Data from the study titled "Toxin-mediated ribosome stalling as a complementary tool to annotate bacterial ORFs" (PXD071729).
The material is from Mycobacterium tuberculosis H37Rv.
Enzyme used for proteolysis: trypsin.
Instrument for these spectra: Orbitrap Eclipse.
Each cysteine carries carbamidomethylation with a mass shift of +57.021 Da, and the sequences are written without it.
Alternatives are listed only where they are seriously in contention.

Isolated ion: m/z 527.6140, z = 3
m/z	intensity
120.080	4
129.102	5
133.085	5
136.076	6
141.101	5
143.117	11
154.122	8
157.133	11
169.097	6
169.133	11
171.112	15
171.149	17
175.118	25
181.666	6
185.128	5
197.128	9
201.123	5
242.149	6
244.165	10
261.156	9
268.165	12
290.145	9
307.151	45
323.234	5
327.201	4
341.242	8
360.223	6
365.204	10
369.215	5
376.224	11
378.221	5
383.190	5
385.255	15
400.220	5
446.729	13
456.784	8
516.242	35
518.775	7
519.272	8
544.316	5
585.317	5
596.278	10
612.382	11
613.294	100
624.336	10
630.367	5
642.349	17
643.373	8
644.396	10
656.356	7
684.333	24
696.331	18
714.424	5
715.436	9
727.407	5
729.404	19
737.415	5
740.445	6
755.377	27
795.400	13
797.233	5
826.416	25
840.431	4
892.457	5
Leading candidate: VAAALDTLAAAPPEDR 99%
PTMs: none | Formula: C68H113N19O24 | Backbone bonds with an ion: 10 of 15 | Measured neutral mass: 1579.820 Da
Annotated peaks: y5 = 613.294 | y5²⁺ = 307.151 | y4 = 516.242 | y7 = 755.377 | y1 = 175.118 | y8 = 826.416 | y6 = 684.333 | b7 = 642.349 | b2 = 171.112 | a2 = 143.117 | internal AL-CO = 157.133 | y5-NH3 = 596.278 | b7-H2O = 624.336 | y2 = 290.145 | internal AP = 169.097 | b3 = 242.149 | b8-H2O = 737.415 | internal AL = 185.128 | internal AP-CO = 141.101 | internal AAAL = 327.201